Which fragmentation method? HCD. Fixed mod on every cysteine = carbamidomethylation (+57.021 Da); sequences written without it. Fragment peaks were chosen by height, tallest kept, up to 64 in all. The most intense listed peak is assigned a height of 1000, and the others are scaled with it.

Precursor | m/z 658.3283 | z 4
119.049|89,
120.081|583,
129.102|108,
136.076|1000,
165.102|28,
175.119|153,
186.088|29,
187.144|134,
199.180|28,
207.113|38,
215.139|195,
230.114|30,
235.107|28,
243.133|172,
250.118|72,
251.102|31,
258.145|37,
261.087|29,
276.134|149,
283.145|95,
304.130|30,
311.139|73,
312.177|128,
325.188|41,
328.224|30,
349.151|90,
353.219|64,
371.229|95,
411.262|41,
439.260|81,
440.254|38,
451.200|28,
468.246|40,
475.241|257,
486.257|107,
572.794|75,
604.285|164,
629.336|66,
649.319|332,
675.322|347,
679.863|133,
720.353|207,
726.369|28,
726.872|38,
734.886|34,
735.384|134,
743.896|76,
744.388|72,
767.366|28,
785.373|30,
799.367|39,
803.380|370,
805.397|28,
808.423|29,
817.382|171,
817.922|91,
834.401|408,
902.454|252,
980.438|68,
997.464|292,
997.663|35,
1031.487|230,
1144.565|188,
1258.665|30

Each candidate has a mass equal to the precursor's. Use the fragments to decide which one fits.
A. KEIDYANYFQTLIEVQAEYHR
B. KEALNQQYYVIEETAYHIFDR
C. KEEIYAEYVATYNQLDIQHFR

A

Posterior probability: 99%
Assigned peaks:
* 136.08 = immonium Y
* 120.08 = immonium F
* 834.40 = b7
* 803.38 = y6
* 675.32 = y5
* 649.32 = b5
* 997.46 = b8
* 475.24 = y3
* 902.45 = y7
* 1031.49 = y8
* 720.35 = b6
* 215.14 = int TL
* 1144.57 = y9
* 243.13 = int EI
* 817.38 = b7-17
* 604.29 = y4
* 175.12 = y1
* 276.13 = int FQ
* 187.14 = int TL-28
* 735.38 = y12-17^2+
* 679.86 = y11^2+
* 312.18 = y2
* 486.26 = b4
* 283.15 = int YF-28
* 371.23 = b3
* 349.15 = int YAN
* 743.90 = y12^2+
* 572.79 = y9^2+
* 311.14 = int YF
* 980.44 = b8-17
* 629.34 = y10^2+
* 353.22 = b3-18
* 468.25 = b4-18
* 207.11 = int YA-28
* 258.15 = b2
* 734.89 = y12-18^2+
* 230.11 = int QT
* 785.37 = y6-18
* 328.22 = int TLI
* 186.09 = int AN
* 808.42 = y13-18^2+
* 235.11 = int YA